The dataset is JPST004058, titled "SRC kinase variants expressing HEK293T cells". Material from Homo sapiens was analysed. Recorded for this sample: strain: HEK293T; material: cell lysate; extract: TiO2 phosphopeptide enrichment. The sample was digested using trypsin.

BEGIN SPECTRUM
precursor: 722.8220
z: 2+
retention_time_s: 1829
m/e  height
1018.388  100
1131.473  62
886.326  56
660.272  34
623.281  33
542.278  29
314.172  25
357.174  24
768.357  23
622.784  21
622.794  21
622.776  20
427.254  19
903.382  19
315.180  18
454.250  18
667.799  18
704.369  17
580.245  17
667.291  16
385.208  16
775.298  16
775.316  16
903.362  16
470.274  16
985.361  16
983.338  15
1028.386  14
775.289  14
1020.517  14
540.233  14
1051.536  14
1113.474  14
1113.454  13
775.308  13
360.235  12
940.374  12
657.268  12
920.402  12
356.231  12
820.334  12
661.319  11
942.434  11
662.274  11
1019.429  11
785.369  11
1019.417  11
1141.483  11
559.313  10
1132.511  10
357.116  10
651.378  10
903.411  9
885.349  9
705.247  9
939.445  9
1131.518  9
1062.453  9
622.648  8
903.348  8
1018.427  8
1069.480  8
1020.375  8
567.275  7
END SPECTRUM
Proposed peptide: AEIIDQDLY[Phospho]ER (99%)
Modifications: phosphorylation on Y9 | Intensity explained: 40% | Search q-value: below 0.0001 | Protein: Epiplakin (EPPK1, P58107) | Protein's organism: Homo sapiens | Residues whose order the peaks leave open: A1-E2, L8-Y9, E10-R11
Labelled peaks: y4 at 660.27; y5 at 775.30; y6 at 903.36; y7 at 1018.39; y8 at 1131.47; y9++ at 622.78; b3 at 314.17; b4 at 427.25; b5 at 542.28; b7 at 785.37; b9 at 1141.48; y6-H2O at 885.35; y6-NH3 at 886.33; y8-H2O at 1113.45; internal-IDQ at 357.17